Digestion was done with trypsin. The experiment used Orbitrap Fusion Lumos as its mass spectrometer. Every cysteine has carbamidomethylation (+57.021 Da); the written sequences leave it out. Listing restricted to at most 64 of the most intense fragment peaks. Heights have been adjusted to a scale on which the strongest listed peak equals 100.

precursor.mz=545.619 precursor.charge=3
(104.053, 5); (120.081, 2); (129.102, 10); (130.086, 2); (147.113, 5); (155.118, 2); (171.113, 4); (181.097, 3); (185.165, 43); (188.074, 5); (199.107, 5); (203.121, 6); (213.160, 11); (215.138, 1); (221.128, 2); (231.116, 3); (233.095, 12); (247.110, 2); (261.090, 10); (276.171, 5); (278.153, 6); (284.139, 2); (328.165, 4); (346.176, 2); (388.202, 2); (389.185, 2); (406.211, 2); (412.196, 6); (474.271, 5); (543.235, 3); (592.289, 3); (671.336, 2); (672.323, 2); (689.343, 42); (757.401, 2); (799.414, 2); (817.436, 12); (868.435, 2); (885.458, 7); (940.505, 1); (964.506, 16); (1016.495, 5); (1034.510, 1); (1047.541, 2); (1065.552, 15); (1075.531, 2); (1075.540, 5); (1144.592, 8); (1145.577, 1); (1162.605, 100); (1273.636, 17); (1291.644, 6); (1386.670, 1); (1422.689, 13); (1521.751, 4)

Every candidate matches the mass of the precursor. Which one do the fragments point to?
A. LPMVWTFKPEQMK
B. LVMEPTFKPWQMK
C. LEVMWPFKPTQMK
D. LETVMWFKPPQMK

Candidate B, LVMEPTFKPWQMK. b and y ions matched in the spectrum: 4 for A, 14 for B, 5 for C and 5 for D.

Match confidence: secure
Peak annotations:
- y9, 1162.605
- a2, 185.165
- y5, 689.343
- y10-18, 1273.636
- y7, 964.506
- y8, 1065.552
- y11, 1422.689
- internal ME-28, 233.095
- y6, 817.436
- b2, 213.160
- internal ME, 261.090
- y1-18, 129.102
- y9-18, 1144.592
- internal PWQ, 412.196
- y2, 278.153
- y10, 1291.644
- internal VM-28, 203.121
- internal PT, 199.107
- y1, 147.113
- immonium M, 104.053
- internal FK, 276.171
- internal PTFK, 474.271
- internal PT-28, 171.113
- internal PTF-18, 328.165
- y12, 1521.751
- internal VM, 231.116
- internal PT-18, 181.097
- internal PWQM, 543.235
- y4, 592.289
- internal PTF, 346.176
- y3, 406.211
- y1-17, 130.086
- internal PW, 284.139
- y5-17, 672.323
- y3-18, 388.202
- y3-17, 389.185
- b6, 671.336
- immonium F, 120.081
- y8-18, 1047.541
- internal PTFKPW, 757.401
- y9-17, 1145.577